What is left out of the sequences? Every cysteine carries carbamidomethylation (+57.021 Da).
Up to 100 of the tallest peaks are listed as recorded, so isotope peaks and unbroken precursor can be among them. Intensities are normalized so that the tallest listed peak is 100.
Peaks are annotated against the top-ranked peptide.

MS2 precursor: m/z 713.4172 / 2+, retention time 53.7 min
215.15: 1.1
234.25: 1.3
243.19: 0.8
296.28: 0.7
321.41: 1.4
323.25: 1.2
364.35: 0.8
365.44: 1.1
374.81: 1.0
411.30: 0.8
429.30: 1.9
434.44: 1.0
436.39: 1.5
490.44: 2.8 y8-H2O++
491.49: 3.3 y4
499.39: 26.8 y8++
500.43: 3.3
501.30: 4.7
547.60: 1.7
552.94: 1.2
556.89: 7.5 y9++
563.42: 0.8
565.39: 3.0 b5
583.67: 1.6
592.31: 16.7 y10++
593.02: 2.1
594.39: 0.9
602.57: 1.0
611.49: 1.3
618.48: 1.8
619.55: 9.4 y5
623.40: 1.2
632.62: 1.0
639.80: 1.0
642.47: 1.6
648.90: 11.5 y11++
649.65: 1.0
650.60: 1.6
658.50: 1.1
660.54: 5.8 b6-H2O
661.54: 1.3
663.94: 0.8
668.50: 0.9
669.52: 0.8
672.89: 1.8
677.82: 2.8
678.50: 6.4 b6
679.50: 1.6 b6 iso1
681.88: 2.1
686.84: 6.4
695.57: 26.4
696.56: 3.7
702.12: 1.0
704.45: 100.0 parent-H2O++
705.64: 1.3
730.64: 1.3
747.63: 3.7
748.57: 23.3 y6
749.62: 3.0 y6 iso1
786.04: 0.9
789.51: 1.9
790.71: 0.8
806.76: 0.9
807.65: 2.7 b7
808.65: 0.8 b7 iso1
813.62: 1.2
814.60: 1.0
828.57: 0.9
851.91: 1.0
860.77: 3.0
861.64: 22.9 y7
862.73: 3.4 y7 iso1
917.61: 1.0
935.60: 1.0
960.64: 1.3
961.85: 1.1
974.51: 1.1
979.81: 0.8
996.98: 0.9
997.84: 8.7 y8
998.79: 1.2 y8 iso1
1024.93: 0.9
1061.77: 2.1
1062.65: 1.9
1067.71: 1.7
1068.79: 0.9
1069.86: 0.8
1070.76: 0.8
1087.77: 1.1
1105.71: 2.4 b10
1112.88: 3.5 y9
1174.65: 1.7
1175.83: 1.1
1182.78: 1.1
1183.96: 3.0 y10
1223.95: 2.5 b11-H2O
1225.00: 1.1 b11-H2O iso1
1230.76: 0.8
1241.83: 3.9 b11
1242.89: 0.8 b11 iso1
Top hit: EIADK[+8.0142]IEQGIK[+8.0142]R[+10.0083] 99%
Mass error: +0.1 ppm
Matched intensity: 68%
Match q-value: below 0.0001
Organism: Staphylococcus aureus
Precursor neutral mass: 1424.820 Da
Order not fixed by the main ion series: G9-I10

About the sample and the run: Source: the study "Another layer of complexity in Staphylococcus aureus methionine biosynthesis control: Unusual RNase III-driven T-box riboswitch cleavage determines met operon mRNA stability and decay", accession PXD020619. The sample derives from Staphylococcus aureus subsp. aureus str. Newman. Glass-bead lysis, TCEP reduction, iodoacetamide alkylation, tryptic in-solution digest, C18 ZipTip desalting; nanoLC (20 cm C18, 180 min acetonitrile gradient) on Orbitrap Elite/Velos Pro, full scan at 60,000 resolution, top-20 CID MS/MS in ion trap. Cleaved with trypsin. Fragmented by CID. Fragment masses are of low resolution, good to about 0.5 m/z.